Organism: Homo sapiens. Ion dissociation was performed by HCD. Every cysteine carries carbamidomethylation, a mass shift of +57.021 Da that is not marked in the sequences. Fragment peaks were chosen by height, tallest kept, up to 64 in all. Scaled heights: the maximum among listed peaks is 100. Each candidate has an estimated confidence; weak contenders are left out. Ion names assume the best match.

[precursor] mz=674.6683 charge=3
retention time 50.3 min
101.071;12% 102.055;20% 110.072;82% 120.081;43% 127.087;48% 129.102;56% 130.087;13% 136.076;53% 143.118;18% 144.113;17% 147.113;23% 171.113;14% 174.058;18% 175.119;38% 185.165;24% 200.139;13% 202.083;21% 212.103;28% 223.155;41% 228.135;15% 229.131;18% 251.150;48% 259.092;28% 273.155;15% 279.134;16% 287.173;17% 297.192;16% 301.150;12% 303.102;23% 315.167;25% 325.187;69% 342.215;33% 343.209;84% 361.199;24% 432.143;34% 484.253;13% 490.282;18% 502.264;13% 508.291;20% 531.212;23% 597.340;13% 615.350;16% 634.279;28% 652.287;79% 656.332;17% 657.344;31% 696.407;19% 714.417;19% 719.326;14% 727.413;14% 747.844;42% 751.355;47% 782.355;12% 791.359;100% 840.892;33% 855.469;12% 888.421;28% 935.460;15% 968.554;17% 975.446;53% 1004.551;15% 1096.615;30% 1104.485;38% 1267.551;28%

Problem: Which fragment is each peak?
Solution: 279.134 y2, 652.287 y5, 751.355 y6, 888.421 y7, 975.446 y8, 1104.485 y9, 1267.551 y10, 634.279 y10^2, 719.326 y12^2, 747.844 y13^2, 791.359 y14^2, 840.892 y15^2, 229.131 b2, 342.215 b3, 782.355 y14-H2O^2, 212.103 b2-NH3, 325.187 b3-NH3, 144.113 a1, 143.118 internal-GL-CO, 171.113 internal-GL, 202.083 internal-SGG, 228.135 internal-GGL, 301.150 internal-VSGG, 315.167 internal-SGGL, 102.055 imm E, 110.072 imm H, 136.076 imm Y

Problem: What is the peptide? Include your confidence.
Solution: (carb)-KGLVSGGLYESHVGCRPY
Probability: 95%

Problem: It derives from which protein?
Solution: Cathepsin B (CTSB, P07858), residues 165 to 182.

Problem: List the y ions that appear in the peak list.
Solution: y2, y5, y6, y7, y8, y9, y10, y12, y13, y14 and y15.

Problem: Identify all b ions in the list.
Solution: b2 and b3.